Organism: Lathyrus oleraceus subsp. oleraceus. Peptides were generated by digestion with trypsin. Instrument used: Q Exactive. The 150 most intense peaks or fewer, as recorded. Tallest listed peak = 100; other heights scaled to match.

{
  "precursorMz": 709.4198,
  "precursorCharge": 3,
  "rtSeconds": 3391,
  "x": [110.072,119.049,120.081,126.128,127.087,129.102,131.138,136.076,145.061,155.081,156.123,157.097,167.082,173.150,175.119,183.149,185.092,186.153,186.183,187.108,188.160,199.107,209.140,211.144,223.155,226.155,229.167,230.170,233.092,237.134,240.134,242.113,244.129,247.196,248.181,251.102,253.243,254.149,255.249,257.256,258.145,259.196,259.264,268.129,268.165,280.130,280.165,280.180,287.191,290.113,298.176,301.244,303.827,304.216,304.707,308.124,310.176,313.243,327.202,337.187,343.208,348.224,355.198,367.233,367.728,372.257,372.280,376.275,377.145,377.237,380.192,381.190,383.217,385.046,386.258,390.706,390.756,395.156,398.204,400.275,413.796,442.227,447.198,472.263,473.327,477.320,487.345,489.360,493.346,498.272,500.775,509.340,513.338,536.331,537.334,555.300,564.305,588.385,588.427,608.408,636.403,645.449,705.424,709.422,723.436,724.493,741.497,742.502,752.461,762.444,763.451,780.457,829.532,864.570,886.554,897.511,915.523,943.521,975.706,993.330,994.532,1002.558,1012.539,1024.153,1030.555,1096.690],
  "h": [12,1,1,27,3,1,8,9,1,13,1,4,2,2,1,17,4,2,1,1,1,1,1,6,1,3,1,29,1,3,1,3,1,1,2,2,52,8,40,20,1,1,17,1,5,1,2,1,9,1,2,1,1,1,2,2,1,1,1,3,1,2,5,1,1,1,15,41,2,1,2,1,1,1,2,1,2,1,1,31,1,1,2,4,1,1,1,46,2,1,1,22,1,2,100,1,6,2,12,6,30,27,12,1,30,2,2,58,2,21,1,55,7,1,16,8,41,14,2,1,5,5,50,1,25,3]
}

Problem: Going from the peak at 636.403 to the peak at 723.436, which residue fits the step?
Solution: The step is 87.033; serine (S) has residue mass 87.032 and matches it.

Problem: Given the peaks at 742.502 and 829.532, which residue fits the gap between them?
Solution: Gap: 87.030 | Match: serine (S) | Residue mass: 87.032

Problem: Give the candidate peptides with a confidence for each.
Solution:
* (+229.16)-GIHVSGYSPLGSPGVLK(+229.16)	firm

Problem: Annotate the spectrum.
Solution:
376.275 → y1 +K(+229.16)
489.360 → y2 +L
588.427 → y3 +V
645.449 → y4 +G
742.502 → y5 +P
829.532 → y6 +S
886.554 → y7 +G
1096.690 → y9 +PL
287.191 → b1 +(+229.16)-G
400.275 → b2 +I
537.334 → b3 +H
636.403 → b4 +V
723.436 → b5 +S
780.457 → b6 +G
943.521 → b7 +Y
472.263 → b7^2
1030.555 → b8 +S
564.305 → b9^2 +P
705.424 → b5-H2O
762.444 → b6-H2O
1012.539 → b8-H2O
555.300 → b9-H2O^2
259.196 → a1
372.280 → a2
509.340 → a3
608.408 → a4
752.461 → a6
915.523 → a7
1002.558 → a8
127.087 → internal PG-CO
129.102 → internal GV-CO
145.061 → internal SG
155.081 → internal PG
157.097 → internal GV
167.082 → internal SP-H2O
183.149 → internal PL-CO
185.092 → internal SP
187.108 → internal VS
209.140 → internal HV-CO
211.144 → internal PL
233.092 → internal YS-H2O
237.134 → internal HV
240.134 → internal LGS-H2O
242.113 → internal GSP
244.129 → internal VSG
251.102 → internal YS
254.149 → internal PGV
258.145 → internal LGS
268.165 → internal PLG
280.165 → internal SPL-H2O
290.113 → internal SGY-H2O
298.176 → internal SPL
308.124 → internal SGY
355.198 → internal SPLG
367.233 → internal PGVL
381.190 → internal HVSG
395.156 → internal SGYS
110.072 → immonium H
136.076 → immonium Y
230.170 → intact tag
126.128 → reporter ion
131.138 → reporter ion
763.451 → b6-H2O+i

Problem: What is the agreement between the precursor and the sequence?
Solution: The calculated m/z is 709.4173, so the error is +3.5 ppm.

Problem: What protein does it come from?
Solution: NADPH-dependent aldo-keto reductase (KIW84_076560, A0A9D4W070, Pisum sativum), residues 203 to 219.

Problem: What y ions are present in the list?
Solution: y1, y2, y3, y4, y5, y6, y7 and y9.